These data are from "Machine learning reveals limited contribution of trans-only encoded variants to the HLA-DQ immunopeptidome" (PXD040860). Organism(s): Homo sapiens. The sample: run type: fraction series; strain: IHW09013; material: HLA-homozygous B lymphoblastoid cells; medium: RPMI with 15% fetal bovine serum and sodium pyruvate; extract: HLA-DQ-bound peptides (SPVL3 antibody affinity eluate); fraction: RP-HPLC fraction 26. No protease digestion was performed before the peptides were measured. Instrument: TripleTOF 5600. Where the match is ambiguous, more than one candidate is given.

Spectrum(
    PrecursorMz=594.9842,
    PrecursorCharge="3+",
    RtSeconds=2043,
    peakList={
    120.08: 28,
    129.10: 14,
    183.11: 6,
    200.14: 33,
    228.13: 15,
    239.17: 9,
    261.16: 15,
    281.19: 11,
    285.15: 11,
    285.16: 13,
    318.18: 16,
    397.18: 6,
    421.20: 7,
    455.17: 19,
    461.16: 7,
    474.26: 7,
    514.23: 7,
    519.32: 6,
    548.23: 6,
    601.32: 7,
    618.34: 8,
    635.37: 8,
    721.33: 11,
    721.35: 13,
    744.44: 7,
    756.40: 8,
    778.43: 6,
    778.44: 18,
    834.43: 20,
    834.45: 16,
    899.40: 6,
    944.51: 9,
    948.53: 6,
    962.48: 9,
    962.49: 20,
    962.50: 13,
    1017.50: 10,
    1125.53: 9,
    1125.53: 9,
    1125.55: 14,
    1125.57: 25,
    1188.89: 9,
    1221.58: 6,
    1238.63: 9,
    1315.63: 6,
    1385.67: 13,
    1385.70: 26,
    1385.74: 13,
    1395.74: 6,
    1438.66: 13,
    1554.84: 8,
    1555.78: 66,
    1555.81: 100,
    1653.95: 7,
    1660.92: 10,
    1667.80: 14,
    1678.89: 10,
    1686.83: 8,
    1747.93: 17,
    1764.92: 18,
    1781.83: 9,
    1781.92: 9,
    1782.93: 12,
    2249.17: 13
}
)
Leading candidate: NLGIFIYQLCNNRKS, probability 99%
Molecular formula: C79H127N23O22S
Theoretical neutral mass: 1781.9247 Da
Error: +3.4 ppm
Cleavages seen: 9 of 14
Protein: Integral membrane protein 2A (ITM2A, O43736)
Precursor neutral mass: 1781.931 Da
Annotation: 1555.81 is y13, 200.14 is a2, 120.08 is imm. F, 1385.70 is y11, 962.49 is y8, 834.43 is y7, 228.13 is b2, 1125.55 is y9, 285.16 is b3, 721.35 is y6, 1782.93 is parent, 1660.92 is b14-NH3, 944.51 is y8-H2O, 1238.63 is y10, 618.34 is y5, 601.32 is y5-NH3, 1221.58 is y10-NH3, 778.43 is y13++